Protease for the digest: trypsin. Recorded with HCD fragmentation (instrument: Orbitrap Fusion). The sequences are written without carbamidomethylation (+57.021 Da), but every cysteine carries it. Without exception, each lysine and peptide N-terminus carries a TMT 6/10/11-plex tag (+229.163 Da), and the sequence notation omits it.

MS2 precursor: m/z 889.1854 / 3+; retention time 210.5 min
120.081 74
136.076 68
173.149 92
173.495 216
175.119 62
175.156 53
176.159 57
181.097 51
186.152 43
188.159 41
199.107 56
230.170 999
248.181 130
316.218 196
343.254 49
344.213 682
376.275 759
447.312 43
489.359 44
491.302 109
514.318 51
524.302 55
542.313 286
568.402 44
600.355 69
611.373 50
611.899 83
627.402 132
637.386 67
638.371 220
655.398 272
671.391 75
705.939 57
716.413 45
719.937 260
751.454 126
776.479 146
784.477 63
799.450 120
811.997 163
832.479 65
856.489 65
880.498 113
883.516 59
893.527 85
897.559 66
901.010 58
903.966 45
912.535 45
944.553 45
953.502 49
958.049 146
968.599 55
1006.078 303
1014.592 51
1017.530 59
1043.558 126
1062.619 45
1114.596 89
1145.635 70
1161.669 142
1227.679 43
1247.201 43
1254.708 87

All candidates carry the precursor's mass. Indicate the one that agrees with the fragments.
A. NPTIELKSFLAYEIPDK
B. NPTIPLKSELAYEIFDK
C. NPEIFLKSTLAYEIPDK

Candidate B, NPTIPLKSELAYEIFDK. How many b and y ions does each candidate match? 9 for A, 23 for B and 5 for C.

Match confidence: secure, 99%
Labelled peaks:
- whole tag, 230.170
- y1, 376.275
- b1, 344.213
- y13++, 1006.078
- b3, 542.313
- b4, 655.398
- b9++, 719.937
- y3, 638.371
- a1, 316.218
- b11++, 811.997
- b10++, 776.479
- b13++, 958.049
- y16++, 1161.669
- a4, 627.402
- y6, 1043.558
- y4, 751.454
- y5, 880.498
- y2, 491.302
- y7, 1114.596
- b12++, 893.527
- b7++, 611.899
- imm. F, 120.081
- b16++, 1145.635
- imm. Y, 136.076
- b4-H2O, 637.386
- PLKSEL internal, 897.559
- PLKSE internal, 784.477
- precursor-NH3+++, 883.516
- y11++, 901.010
- PT internal, 199.107
- b3-H2O, 524.302
- a3, 514.318
- b14++, 1014.592
- PT-H2O internal, 181.097
- y14++, 1062.619
- PLK internal, 568.402
- y8, 1227.679